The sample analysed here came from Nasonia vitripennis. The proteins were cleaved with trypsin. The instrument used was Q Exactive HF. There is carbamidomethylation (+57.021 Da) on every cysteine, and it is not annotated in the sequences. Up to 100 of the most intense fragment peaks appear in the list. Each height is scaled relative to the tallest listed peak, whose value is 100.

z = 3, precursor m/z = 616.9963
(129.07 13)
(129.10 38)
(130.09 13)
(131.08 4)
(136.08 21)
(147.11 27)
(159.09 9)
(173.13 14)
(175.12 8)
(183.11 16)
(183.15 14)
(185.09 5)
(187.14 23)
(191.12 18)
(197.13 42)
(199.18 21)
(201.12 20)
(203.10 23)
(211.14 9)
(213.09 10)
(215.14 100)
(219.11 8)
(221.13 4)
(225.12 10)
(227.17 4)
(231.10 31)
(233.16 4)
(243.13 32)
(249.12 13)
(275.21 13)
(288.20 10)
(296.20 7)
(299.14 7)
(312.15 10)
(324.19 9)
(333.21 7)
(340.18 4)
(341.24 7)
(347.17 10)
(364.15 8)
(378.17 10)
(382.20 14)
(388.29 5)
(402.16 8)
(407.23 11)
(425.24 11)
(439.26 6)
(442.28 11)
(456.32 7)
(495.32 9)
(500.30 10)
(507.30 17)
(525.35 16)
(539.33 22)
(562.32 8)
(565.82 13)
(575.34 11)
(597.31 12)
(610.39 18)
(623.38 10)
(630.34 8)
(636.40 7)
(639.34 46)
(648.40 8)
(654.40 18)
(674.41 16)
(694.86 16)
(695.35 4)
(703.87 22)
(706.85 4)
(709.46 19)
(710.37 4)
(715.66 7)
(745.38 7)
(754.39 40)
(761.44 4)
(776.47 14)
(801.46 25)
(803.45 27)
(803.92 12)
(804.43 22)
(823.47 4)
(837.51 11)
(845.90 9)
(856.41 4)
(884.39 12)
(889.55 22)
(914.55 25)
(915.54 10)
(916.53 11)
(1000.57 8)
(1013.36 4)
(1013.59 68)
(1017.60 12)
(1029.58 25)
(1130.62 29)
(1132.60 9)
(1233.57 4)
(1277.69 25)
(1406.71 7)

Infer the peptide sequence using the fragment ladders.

A precursor at m/z 616.9963 with charge 3+ means a neutral mass of 1847.967 Da.

Take water plus a proton (19.018) as the start and read the y series from the C-terminus:
y1 147.11: +128.09 = K
y2 275.21: +128.10 = K
y3 388.29: +113.08 = L/I
y4 525.35: +137.06 = H
y5 654.40: +129.05 = E
y6 801.46: +147.06 = F
y7 914.55: +113.09 = L/I
y8 1029.58: +115.03 = D
y9 1130.62: +101.04 = T
y10 1277.69: +147.07 = F
What remains between the final y ion and the whole peptide (MH+)? 571.28 = a stretch of undetermined residues

What the steps support is {571.28}FTDLFEHLKK; they leave the rest open. Each L may be isoleucine.

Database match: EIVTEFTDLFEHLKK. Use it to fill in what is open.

EIVTE weighs 571.285, for the gap of 571.28.
The whole peptide comes to 1847.967 Da, against 1847.967 measured.

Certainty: near certain, 99%
Annotation: {"215.14": "a2", "639.34": "y10++", "754.39": "y12++", "129.10": "y1-H2O", "243.13": "b2", "1130.62": "y9", "147.11": "y1", "1029.58": "y8", "1277.69": "y10", "914.55": "y7", "801.46": "y6", "703.87": "y11++", "654.40": "y5", "525.35": "y4", "694.86": "y11-H2O++", "130.09": "y1-NH3", "275.21": "y2", "565.82": "y9++", "803.92": "y13++", "425.24": "b4-H2O", "378.17": "internal TEF", "225.12": "b2-H2O", "324.19": "b3-H2O", "364.15": "internal FTD", "630.34": "y10-H2O++", "745.38": "y12-H2O++", "1406.71": "y11", "388.29": "y3", "695.35": "y11-NH3++"}
Apparently also in the isolation window: TLKLPGVQPLEVLESVK [z=3] - y3 333.21, b4 456.32, y5 575.34, b6 610.39, y6 674.41, b7 709.46, y7 803.45, y8 916.53, y9 1013.59